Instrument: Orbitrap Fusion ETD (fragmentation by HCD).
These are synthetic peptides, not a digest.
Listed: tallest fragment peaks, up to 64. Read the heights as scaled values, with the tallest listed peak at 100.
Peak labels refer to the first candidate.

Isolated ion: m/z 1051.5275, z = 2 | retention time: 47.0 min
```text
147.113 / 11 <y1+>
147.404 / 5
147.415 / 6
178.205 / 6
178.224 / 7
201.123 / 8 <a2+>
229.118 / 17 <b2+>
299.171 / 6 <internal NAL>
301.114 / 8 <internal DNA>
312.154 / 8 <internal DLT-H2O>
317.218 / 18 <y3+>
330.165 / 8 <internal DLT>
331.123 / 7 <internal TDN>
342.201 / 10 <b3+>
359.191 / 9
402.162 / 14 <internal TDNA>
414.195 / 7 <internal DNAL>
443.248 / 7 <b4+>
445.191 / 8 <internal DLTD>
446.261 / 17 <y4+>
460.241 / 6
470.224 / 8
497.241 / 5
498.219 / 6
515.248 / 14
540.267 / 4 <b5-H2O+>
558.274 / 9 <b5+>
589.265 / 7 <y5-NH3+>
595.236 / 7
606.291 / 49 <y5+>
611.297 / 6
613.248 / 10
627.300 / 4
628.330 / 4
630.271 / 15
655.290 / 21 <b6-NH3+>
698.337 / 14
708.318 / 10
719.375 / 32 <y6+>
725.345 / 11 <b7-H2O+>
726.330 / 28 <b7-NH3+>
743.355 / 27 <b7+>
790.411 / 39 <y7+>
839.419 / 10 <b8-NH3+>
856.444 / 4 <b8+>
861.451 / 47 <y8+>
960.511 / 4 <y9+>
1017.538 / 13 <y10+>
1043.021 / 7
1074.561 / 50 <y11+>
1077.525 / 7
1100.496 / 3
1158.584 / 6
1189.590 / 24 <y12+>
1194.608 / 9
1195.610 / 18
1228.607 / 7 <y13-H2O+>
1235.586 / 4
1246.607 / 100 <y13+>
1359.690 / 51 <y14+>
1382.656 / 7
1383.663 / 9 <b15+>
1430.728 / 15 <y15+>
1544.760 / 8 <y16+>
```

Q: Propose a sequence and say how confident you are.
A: LDLTDNALGDGGVAALC(cam)EGLK
How sure: 0.99